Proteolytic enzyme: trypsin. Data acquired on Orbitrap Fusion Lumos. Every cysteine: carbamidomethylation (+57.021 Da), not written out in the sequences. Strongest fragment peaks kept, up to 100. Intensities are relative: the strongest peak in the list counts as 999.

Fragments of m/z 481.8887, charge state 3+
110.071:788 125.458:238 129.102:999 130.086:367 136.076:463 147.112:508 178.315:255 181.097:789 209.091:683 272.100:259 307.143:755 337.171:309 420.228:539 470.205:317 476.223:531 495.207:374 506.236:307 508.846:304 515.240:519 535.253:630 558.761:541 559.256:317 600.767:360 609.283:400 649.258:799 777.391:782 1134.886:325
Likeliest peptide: EPTSHDNKDICK
ID confidence: 99%
Formula: C58H94N18O23S; Theoretical neutral mass: 1442.6460 Da; Mass error: -1.2 ppm; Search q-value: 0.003
Fragment ions: 147.112 -> y1, 307.143 -> y2, 420.228 -> y3, 535.253 -> y4, 777.391 -> y6, 515.240 -> y8²⁺, 558.761 -> y9²⁺, 609.283 -> y10²⁺, 129.102 -> y1-H2O, 130.086 -> y1-NH3, 506.236 -> y8-H2O²⁺, 600.767 -> y10-NH3²⁺, 209.091 -> b2-H2O, 649.258 -> b6-H2O, 110.071 -> imm(H)